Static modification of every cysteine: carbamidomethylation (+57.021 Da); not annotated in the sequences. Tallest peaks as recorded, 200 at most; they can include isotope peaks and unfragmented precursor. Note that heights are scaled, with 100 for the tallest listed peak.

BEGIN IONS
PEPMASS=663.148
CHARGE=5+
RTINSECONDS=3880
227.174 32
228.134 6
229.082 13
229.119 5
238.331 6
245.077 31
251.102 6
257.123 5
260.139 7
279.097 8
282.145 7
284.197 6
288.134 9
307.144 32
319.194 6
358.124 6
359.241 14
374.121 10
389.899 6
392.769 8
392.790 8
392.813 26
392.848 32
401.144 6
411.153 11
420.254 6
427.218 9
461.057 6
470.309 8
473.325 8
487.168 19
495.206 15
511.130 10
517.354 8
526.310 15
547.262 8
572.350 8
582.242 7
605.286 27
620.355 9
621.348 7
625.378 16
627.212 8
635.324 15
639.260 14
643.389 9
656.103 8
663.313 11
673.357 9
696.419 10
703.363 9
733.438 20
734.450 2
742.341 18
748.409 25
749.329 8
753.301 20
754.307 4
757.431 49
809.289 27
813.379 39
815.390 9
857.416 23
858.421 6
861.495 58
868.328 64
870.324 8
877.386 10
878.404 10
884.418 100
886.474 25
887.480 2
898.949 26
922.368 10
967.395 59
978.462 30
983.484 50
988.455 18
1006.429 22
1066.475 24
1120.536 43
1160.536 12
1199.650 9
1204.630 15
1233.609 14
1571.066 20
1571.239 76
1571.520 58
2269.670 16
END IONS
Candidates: {"LLLQHGAQIDDPTIDYLTALHVAAHCGNVR": 0.90}
Modified residues: only the fixed ones; Molecular formula: C145H231N43O44S; Calculated monoisotopic mass: 3310.6881 Da; Explained intensity: 29%; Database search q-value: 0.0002; Observed mass: 3310.704 Da; Order not shown by the fragments: L3-A7, I9-D11, P12-I14, D15-L17, T18-A19, C26-R30
Assignments: 227.174 b2, 257.123 GAQ internal, 427.218 DPTI internal, 605.286 y5, 703.363 y13^2+, 733.438 b7, 742.341 y6, 813.379 y7, 861.495 b8, 884.418 y8, 898.949 y16^2+, 983.484 y9, 1120.536 y10, 1204.630 b11, 1233.609 y11

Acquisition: The sample was sourced from Schistosoma mansoni. Recorded for this sample: material: esophageal fragment; time: adult, 45 days after mouse infection. The proteins had been digested by trypsin.